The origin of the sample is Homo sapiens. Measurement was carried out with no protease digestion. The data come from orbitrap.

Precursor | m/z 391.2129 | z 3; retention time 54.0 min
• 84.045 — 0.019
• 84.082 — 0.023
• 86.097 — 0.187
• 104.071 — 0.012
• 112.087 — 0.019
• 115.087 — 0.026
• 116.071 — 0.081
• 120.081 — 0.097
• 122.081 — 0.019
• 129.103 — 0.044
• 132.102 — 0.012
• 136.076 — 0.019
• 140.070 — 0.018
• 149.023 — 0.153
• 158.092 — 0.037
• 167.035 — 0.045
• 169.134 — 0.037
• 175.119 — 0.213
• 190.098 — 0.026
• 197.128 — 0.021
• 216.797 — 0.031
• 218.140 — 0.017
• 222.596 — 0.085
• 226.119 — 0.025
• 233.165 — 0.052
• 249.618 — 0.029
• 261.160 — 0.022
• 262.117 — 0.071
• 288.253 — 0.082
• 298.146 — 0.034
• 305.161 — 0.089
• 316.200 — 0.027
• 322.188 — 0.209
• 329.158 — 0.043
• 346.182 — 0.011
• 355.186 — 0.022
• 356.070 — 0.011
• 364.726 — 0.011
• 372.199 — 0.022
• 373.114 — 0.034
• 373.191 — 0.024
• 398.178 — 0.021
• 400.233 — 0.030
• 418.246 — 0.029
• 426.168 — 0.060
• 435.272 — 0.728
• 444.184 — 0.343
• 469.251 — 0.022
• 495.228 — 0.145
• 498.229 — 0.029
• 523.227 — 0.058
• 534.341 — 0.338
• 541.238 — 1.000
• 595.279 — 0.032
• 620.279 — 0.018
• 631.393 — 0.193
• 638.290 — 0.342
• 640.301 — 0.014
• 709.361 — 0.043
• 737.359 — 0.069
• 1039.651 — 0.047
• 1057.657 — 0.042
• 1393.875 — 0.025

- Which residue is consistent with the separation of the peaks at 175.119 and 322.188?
  A difference of 147.069 is observed; it matches phenylalanine (F), residue mass 147.068.

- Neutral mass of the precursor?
  Mass (neutral) 1170.617 Da, computed as (m/z − 1.00728) × 3.

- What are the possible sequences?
  GDRDPPVLFR (confidence 99%)

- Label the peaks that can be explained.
  86.097 (L/I immonium), 112.087 (R-NH3 immonium), 120.081 (F immonium), 158.092 (y1-NH3), 169.134 (int PV-CO), 175.119 (y1), 197.128 (int PV), 218.140 (y3²⁺), 222.596 (b4²⁺), 233.165 (int LF-CO), 261.160 (int LF), 262.117 (b5-H2O²⁺), 305.161 (y2-NH3), 316.200 (y5²⁺), 322.188 (y2), 329.158 (b3), 364.726 (y6²⁺), 418.246 (y3-NH3), 435.272 (y3), 444.184 (b4), 523.227 (b5-H2O), 534.341 (y4), 541.238 (b5), 620.279 (b6-H2O), 631.393 (y5), 638.290 (b6), 709.361 (a7), 737.359 (b7)